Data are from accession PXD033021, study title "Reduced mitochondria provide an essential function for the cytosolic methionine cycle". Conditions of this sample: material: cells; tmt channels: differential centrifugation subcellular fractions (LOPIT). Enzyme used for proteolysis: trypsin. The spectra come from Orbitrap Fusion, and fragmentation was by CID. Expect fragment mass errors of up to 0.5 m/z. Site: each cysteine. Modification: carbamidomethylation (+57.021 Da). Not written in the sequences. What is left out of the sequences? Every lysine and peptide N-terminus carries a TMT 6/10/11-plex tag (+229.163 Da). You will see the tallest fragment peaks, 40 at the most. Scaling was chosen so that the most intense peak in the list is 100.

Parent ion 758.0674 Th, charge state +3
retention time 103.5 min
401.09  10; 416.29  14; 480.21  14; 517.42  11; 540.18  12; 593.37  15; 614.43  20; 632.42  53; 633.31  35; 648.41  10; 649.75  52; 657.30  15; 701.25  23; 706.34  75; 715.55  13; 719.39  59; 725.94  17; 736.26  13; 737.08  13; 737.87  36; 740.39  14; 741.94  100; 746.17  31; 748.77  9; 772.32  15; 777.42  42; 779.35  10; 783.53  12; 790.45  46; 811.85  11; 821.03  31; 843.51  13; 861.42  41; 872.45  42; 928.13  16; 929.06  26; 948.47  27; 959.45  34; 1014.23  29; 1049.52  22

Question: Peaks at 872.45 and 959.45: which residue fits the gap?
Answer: Taking the difference yields 87.00, in agreement with serine (S), residue mass 87.03.

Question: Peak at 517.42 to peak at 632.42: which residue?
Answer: Between the peaks lies a gap of 115.00, matching aspartate (D), for which the residue mass is 115.03.

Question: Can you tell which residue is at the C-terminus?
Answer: Arginine [R].

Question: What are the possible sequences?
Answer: AGAGM(ox)PAASPELLAASDTGLAR
Confidence: secure, 99%

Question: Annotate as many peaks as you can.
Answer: 416.29 y4, 517.42 y5, 632.42 y6, 719.39 y7, 790.45 y8, 861.42 y9, 657.30 y13²⁺, 736.26 y15²⁺, 872.45 b8, 959.45 b9, 593.37 b11²⁺, 649.75 b12²⁺, 706.34 b13²⁺, 741.94 b14²⁺, 777.42 b15²⁺, 929.06 b18²⁺, 1014.23 b20²⁺, 1049.52 b21²⁺, 843.51 y9-H2O, 648.41 y13-H2O²⁺, 948.47 b19-H2O²⁺, 772.32 y16²⁺ or y8-H2O

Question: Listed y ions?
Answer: y4, y5, y6, y7, y8, y9, y13 and y15.

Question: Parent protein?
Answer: MRH domain-containing protein (PAPYR_9911, A0ABQ8UCW2), residues 279 to 300.